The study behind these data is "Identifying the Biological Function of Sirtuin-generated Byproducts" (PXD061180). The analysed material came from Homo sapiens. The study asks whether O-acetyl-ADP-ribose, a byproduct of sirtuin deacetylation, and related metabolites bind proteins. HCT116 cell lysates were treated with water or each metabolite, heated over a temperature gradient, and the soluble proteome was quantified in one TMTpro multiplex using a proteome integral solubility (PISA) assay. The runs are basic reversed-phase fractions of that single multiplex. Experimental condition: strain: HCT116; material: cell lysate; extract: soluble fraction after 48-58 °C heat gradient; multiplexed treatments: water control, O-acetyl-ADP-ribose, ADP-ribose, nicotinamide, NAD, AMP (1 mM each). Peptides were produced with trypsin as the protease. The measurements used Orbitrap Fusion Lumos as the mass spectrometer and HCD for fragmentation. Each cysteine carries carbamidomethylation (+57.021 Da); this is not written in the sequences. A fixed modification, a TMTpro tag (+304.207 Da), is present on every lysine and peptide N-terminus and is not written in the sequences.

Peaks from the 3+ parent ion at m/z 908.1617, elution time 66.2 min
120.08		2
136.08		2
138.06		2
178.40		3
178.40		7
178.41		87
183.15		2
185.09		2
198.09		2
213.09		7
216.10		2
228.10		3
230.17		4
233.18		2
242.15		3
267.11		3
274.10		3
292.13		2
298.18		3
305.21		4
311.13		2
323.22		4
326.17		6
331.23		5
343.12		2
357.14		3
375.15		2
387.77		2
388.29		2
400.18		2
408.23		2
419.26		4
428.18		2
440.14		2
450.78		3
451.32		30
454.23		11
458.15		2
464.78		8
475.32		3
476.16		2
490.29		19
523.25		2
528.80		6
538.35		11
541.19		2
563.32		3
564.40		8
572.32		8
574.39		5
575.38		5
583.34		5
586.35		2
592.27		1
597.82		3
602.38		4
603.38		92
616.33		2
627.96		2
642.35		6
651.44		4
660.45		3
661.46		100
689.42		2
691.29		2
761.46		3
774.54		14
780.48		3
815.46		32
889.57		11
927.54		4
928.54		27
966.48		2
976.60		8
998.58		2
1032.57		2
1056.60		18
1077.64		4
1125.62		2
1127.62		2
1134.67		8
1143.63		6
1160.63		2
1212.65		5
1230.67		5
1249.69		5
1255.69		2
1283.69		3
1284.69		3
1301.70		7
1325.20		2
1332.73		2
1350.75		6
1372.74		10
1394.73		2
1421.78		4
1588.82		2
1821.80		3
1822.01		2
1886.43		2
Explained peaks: 451.32 -> y1 +K | 564.40 -> y2 +L | 661.46 -> y3 +P | 331.23 -> y3++ | 774.54 -> y4 +L | 387.77 -> y4++ | 889.57 -> y5 +D | 976.60 -> y6 +S | 1077.64 -> y7 +T | 1134.67 -> y8 +G | 1249.69 -> y9 +D | 1350.75 -> y10 +T | 1421.78 -> y11 +A | 419.26 -> b1 +N | 490.29 -> b2 +A | 603.38 -> b3 +L | 815.46 -> b5 +PD | 928.54 -> b6 +I | 1056.60 -> b7 +Q | 1143.63 -> b8 +S | 1230.67 -> b9 +S | 1301.70 -> b10 +A | 1372.74 -> b11 +A | 1588.82 -> b13 +TD | 1332.73 -> y10-H2O | 586.35 -> b3-NH3 | 1125.62 -> b8-H2O | 1212.65 -> b9-H2O | 1283.69 -> b10-H2O | 575.38 -> a3 | 185.09 -> internal PD-CO | 198.09 -> internal QS-H2O | 213.09 -> internal PD | 216.10 -> internal QS | 242.15 -> internal IQ | 274.10 -> internal TDG | 326.17 -> internal LPD | 375.15 -> internal TDGT | 454.23 -> internal PDIQ | 305.21 -> tag ion | 1284.69 -> b10-H2O M+1
Leading candidate: NALPDIQSSAATDGTSDLPLK
Reliability: 0.99
Formula: C105[13C]14H198N26[15N]4O41; Matched intensity: 65%; Cleavages seen: 19 of 20; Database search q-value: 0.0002